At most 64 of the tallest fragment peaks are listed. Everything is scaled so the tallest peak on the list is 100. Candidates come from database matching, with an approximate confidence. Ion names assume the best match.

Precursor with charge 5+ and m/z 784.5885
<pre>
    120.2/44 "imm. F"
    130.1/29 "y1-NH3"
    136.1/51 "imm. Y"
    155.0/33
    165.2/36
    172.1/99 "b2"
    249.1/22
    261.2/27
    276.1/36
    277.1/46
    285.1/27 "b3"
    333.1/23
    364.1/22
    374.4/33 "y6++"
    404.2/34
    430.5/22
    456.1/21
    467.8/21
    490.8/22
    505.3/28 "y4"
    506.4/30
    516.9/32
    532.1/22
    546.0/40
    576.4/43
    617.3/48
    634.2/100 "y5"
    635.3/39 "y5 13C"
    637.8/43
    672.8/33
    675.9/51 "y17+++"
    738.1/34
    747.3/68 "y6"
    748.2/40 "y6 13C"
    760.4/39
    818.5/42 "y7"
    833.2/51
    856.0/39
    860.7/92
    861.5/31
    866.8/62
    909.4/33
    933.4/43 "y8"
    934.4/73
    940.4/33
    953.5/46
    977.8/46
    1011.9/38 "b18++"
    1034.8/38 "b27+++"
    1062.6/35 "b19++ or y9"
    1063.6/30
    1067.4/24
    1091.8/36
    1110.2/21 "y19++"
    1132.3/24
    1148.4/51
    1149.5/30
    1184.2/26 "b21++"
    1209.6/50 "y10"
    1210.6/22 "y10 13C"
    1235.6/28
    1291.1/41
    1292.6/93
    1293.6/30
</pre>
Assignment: GNLYELDGRKPFPVNHGQTNEETLFEDAIEVCRK
Probability: 90%
Elemental formula: C171H264N48O56S; Monoisotopic mass: 3917.9007 Da; Mass error: +1.4 ppm; Intensity explained: 36%; Bond coverage: 12 of 33; Protein: Ubiquitin carboxyl-terminal hydrolase (uchl3.L, Q5XHE2); Organism: Xenopus laevis; Observed mass: 3917.906 Da

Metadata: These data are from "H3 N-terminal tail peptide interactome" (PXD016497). The sample was sourced from Xenopus laevis. Experimental condition: material: egg extract; extract: biotinylated H3.3 N-terminal tail peptide pull-down, streptavidin beads. Proteins were proteolysed with trypsin. For these measurements the instrument was Orbitrap Fusion and fragmentation was done by HCD. Low-resolution MS/MS; allow 0.5 m/z on fragment masses.